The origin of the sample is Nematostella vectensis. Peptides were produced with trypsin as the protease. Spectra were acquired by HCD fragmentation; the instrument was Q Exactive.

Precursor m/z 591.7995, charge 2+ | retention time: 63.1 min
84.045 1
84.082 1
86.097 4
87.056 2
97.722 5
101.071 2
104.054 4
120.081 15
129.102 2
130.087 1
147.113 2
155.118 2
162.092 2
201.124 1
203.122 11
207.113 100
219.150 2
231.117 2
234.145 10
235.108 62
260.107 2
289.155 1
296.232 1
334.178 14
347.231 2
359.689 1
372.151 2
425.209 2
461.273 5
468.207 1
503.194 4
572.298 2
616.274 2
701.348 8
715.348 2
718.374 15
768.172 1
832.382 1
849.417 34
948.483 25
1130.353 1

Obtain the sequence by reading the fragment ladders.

Neutral precursor mass: 1181.584 Da, from m/z 591.7995 at charge 2+.

y series, read from the C-terminus, beginning at water plus a proton (19.018):
y1 147.113: +128.095 = K
y2 234.145: +87.032 = S
y3 347.231: +113.086 = L/I
y4 461.273: +114.042 = N
y6 718.374: +257.101 = a gap (could be A + W, or C(+57.02) + P, or E + Q, in either order)
y7 849.417: +131.043 = M
y8 948.483: +99.066 = V
End of the y ladder to MH+: 234.11 = a gap (could be A + Y, or F + S, or H + P, in either order)

The b series is read from the N-terminus and starts from a proton (1.007):
b2 235.108: +234.101 = a gap (could be A + Y, or F + S, or H + P, in either order)
b3 334.178: +99.070 = V

Putting the steps together: <gap 234.101>VM<gap 257.101>NLSK. This is not a full sequence. L stands for leucine or isoleucine, which have the same mass.

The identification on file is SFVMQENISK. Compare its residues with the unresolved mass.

234.101 Da is SF, whose residues add up to 234.100.
257.101 Da is QE, whose residues add up to 257.101.
Peptide mass: 1181.575 Da (calculated).

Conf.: secure, 99%
Fragment matches:
E-H2O immonium: 84.045
K-NH3 immonium: 84.082
L/I immonium: 86.097
N immonium: 87.056
Q immonium: 101.071
M immonium: 104.054
F immonium: 120.081
y(1)-H2O: 129.102
y(1)-NH3: 130.087
y(1): 147.113
int IS: 201.124
int VM-CO: 203.122
a(2): 207.113
int VM: 231.117
y(2): 234.145
b(2): 235.108
int MQ: 260.107
b(3): 334.178
y(3): 347.231
y(6)++: 359.689
int QEN: 372.151
y(7)++: 425.209
y(4): 461.273
int MQEN: 503.194
y(6)-NH3: 701.348
y(6): 718.374
y(7)-NH3: 832.382
y(7): 849.417
y(8): 948.483